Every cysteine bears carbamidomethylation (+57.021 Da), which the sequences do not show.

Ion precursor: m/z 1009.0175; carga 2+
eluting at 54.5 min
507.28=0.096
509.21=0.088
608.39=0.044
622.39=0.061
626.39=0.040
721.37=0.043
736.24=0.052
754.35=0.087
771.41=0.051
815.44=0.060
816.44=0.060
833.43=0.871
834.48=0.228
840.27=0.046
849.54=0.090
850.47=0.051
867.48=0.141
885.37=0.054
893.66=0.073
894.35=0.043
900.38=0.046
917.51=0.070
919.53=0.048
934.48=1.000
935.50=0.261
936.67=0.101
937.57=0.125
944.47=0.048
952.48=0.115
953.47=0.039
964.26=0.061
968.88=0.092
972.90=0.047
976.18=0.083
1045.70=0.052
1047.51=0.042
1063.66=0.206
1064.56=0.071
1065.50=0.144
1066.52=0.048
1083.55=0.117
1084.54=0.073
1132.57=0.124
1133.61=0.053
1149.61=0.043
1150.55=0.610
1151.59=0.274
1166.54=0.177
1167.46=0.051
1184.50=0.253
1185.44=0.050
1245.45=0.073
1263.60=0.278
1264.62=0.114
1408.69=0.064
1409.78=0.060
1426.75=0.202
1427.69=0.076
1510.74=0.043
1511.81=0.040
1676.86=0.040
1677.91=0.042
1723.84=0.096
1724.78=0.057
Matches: {"IVQSYYLSETPTQNVFK": "99%"}
Elemental formula: C93H141N21O29 | Calculated mass: 2016.0204 Da | Error: +0.0 ppm | Matched intensity: 76% | Organism: Trypanosoma cruzi | Neutral mass: 2016.020 Da | Stretches of unproven order: V2-Q3, S4-Y5, P11-Q13, N14-V15, F16-K17
Fragment ions:
934.48 → y8
833.43 → y7
1150.55 → y10
1263.60 → y11
1151.59 → y10 iso1
935.50 → y8 iso1
1184.50 → b10
834.48 → y7 iso1
1063.66 → y9
1426.75 → y12
1166.54 → b10-H2O
1065.50 → b9-H2O
867.48 → b7
1132.57 → y10-H2O
1083.55 → b9
952.48 → y16 2+
507.28 → y4
1723.84 → b15
849.54 → b7-H2O
754.35 → b6
1427.69 → y12 iso1
1084.54 → b9 iso1
1064.56 → y9 iso1
917.51 → y8-NH3
1408.69 → y12-H2O
815.44 → y7-H2O
1724.78 → b15 iso1
1185.44 → b10 iso1
1510.74 → b13
1677.91 → y14 iso1
1511.81 → b13 iso1
1676.86 → y14

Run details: Sample organism: Trypanosoma cruzi Dm28c. The sample: strain: Dm28c; genotype: wild type. Enzyme used for proteolysis: trypsin. Measurements were performed with LTQ Orbitrap XL ETD as the instrument. MS2 resolution: low (0.5 m/z tolerance).